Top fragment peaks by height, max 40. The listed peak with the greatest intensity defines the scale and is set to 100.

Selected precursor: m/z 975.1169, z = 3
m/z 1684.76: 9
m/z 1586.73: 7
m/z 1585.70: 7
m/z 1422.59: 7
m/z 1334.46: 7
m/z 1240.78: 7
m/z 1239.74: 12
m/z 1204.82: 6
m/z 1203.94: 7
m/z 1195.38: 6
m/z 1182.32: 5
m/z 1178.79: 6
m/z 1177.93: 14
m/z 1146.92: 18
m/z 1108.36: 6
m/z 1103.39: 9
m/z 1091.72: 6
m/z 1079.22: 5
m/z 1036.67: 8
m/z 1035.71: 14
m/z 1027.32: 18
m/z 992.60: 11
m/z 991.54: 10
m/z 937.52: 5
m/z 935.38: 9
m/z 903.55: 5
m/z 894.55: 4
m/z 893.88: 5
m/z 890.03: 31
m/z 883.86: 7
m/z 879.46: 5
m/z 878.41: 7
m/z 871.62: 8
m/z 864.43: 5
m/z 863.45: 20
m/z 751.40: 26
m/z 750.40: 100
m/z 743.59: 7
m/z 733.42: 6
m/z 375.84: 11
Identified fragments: [(750.40, "y6"), (375.84, "y6^2"), (863.45, "y7 +L"), (1035.71, "y9 +AT"), (1239.74, "y11 +GF"), (937.52, "y16^2"), (1103.39, "y19^2 +SED"), (1146.92, "y20^2 +S"), (1334.46, "y23^2 +PYD"), (890.03, "y23^3"), (935.38, "b8"), (1422.59, "b12"), (1585.70, "b13 +Y"), (1684.76, "b14 +V"), (733.42, "y6-17"), (864.43, "y7 M+1"), (1036.67, "y9 M+1"), (1240.78, "y11 M+1"), (1586.73, "b13 M+1")]
Peptide matches:
1. (+27.99)-LDPYDSSEDDKEYVGFATLPNQVHR 80%
2. other 20%
Neutral mass: 2922.329 Da

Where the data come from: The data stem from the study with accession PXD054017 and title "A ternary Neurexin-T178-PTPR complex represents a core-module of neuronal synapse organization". The study's record names Mus musculus and Rattus norvegicus. Conditions of this sample: material: brain membrane fraction; treatment: affinity purification with anti-TAFA2; method: Orbitrap Elite, CID top10. The proteins underwent trypsin digestion. Fragmented using CID. MS2 resolution: low (0.5 m/z tolerance).